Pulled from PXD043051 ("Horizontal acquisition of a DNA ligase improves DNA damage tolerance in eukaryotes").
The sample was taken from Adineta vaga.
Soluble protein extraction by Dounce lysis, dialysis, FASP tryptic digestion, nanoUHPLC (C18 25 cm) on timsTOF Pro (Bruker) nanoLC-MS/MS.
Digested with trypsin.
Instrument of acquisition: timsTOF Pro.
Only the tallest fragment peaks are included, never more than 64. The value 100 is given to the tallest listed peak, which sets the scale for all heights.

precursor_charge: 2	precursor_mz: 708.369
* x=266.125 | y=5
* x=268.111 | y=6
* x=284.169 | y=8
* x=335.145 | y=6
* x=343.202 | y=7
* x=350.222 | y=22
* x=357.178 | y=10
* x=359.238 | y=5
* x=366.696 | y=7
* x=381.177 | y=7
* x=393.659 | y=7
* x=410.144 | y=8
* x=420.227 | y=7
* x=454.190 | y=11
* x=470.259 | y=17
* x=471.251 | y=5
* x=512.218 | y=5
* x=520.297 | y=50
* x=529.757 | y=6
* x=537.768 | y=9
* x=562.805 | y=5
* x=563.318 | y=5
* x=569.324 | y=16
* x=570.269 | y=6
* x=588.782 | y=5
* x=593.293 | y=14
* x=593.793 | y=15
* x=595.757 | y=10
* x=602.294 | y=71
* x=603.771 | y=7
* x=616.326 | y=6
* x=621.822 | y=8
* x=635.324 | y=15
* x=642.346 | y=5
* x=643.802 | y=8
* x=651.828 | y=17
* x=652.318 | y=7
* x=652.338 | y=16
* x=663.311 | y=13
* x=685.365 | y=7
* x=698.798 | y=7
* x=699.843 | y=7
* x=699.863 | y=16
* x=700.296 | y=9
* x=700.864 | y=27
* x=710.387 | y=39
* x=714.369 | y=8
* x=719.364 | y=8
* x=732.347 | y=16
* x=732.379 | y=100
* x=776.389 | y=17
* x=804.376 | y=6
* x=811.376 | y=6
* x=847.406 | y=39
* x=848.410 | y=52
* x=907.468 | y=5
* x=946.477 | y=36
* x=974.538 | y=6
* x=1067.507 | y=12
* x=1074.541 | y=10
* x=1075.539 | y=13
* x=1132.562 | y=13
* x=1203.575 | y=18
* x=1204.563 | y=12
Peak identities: 284.169 -> y(2), 520.297 -> y(4), 635.324 -> y(5), 732.379 -> y(6), 366.696 -> y(6)^2, 847.406 -> y(7), 946.477 -> y(8), 1074.541 -> y(9), 537.768 -> y(9)^2, 1203.575 -> y(10), 602.294 -> y(10)^2, 651.828 -> y(11)^2, 470.259 -> b(4), 569.324 -> b(5), 1132.562 -> b(10), 714.369 -> y(6)-H2O, 593.293 -> y(10)-H2O^2, 699.863 -> precursor-NH3^2, 357.178 -> int. VEQ, 593.793 -> y(10)-H2O^2 13C, 1075.539 -> y(9) 13C
ID: LVEQVDPDHVHK (99%)
PTMs: none; Molecular formula: C62H98N18O20; Calculated mass: 1414.7205 Da; Intensity explained: 53%; Bond coverage: 9 of 11; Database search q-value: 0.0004